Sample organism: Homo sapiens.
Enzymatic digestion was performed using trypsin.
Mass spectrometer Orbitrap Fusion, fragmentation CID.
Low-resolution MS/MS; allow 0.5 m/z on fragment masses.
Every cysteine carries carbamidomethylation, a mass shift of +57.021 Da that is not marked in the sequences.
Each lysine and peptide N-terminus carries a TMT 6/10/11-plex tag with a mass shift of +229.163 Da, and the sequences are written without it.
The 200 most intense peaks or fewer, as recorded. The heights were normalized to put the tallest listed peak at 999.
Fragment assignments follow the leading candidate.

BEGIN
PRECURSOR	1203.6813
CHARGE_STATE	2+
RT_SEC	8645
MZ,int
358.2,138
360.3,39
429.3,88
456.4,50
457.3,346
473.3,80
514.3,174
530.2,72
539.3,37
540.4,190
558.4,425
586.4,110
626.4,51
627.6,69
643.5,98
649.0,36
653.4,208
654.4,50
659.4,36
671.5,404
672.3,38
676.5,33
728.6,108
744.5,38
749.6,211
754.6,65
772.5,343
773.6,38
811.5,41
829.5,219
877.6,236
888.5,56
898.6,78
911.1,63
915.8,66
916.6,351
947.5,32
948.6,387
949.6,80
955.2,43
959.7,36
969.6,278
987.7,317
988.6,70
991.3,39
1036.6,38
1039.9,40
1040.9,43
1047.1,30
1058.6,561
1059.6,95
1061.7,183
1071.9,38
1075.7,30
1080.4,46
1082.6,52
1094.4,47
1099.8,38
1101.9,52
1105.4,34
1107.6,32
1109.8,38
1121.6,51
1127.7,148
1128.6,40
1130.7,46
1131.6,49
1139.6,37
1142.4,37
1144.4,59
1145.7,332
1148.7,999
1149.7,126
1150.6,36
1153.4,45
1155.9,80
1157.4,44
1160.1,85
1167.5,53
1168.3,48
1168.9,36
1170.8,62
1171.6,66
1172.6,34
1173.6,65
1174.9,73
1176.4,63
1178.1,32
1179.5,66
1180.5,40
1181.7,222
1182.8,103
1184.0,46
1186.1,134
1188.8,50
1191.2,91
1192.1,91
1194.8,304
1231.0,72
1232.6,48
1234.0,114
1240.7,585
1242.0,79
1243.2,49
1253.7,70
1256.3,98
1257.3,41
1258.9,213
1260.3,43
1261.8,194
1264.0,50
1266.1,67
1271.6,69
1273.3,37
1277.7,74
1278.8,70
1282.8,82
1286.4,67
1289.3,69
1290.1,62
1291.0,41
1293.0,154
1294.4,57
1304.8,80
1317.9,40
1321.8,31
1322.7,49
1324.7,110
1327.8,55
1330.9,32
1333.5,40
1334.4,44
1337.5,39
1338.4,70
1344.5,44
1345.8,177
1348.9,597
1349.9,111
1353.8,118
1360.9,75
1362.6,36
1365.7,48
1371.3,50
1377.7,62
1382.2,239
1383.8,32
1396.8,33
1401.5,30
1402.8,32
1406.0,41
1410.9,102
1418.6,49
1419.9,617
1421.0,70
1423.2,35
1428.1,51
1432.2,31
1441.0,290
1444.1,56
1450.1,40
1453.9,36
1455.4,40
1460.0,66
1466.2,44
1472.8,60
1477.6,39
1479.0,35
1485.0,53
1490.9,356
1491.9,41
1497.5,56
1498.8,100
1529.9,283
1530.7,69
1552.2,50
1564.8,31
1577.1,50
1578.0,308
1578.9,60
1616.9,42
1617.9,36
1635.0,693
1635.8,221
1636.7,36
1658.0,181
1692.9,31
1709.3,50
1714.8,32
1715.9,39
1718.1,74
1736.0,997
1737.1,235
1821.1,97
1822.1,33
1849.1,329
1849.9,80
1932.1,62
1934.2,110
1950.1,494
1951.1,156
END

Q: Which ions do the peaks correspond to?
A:
358.2  b1
360.3  y3
429.3  a2
457.3  b2
473.3  y4
540.4  b3-H2O
558.4  b3
586.4  y5
643.5  a4
653.4  b4-H2O
671.5  b4
672.3  b4 M+1
749.6  y6
754.6  b5-H2O
772.5  b5
773.6  b5 M+1
811.5  b6-H2O
829.5  b6
877.6  y7
898.6  b7-H2O
916.6  b7
948.6  y8
949.6  y8 M+1
959.7  a8
969.6  b8-H2O
987.7  b8
988.6  b8 M+1
1058.6  b9
1059.6  b9 M+1
1061.7  y9
1127.7  b10-H2O
1130.7  y10-H2O
1131.6  y10-NH3
1145.7  b10
1148.7  y10
1149.7  y10 M+1
1194.8  prec-H2O^2
1240.7  b11-H2O
1261.8  y11
1327.8  b12-H2O
1330.9  y12-H2O
1345.8  b12
1348.9  y12
1349.9  y12 M+1
1402.8  y13-NH3
1419.9  y13
1421.0  y13 M+1
1441.0  b13-H2O
1472.8  y14-H2O
1490.9  y14
1491.9  y14 M+1
1529.9  b14
1530.7  b14 M+1
1578.0  y15
1578.9  y15 M+1
1616.9  y16-H2O
1635.0  y16
1635.8  y16 M+1
1658.0  b15
1736.0  y17
1737.1  y17 M+1
1821.1  b16
1822.1  b16 M+1
1849.1  y18
1849.9  y18 M+1
1932.1  y19-H2O
1934.2  b17
1950.1  y19
1951.1  y19 M+1

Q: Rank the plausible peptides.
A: {"QVTITGSAASISLAQYLINAR": 0.99}

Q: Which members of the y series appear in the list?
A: y3, y4, y5, y6, y7, y8, y9, y10, y11, y12, y13, y14, y15, y16, y17, y18 and y19.

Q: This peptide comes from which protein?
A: Poly(rC)-binding protein 1 (PCBP1, Q15365), residues 326 to 346.

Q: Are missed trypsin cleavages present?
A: Missed cleavages: none.